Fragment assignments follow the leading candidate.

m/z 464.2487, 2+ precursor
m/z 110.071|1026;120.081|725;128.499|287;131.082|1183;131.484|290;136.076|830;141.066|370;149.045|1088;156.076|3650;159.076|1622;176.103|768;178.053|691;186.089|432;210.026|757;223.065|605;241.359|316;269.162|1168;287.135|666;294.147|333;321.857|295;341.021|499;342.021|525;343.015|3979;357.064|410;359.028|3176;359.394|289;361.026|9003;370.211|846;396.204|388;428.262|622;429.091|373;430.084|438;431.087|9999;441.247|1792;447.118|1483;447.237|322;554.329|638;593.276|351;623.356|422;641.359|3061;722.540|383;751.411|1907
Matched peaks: 156.08 is y1, 269.16 is y2, 370.21 is y3, 441.25 is y4, 554.33 is y5, 641.36 is y6, 159.08 is b2, 287.14 is b3, 623.36 is y6-H2O, 751.41 is y7-H2O, 141.07 is b2-H2O, 131.08 is a2, 110.07 is immonium H
Candidate: TGQSLATLH
Confidence in the match: 99%
PTMs: none
Molecular formula: C39H66N12O14
Precursor error: +0.8 ppm
Explained intensity: 32%
Bond coverage: 7 of 8

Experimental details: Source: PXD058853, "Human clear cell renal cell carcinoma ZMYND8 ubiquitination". This sample is of Homo sapiens origin. Sample details: strain: HEK293T; material: cell lysate immunoprecipitate; genotype: overexpression of tagged ZMYND8, ubiquitin and SPOP. Proteolysis was carried out with trypsin. The instrument was LTQ Orbitrap Elite. Multiply charged fragments may be listed at their singly charged m/z, since the data were charge-deconvoluted.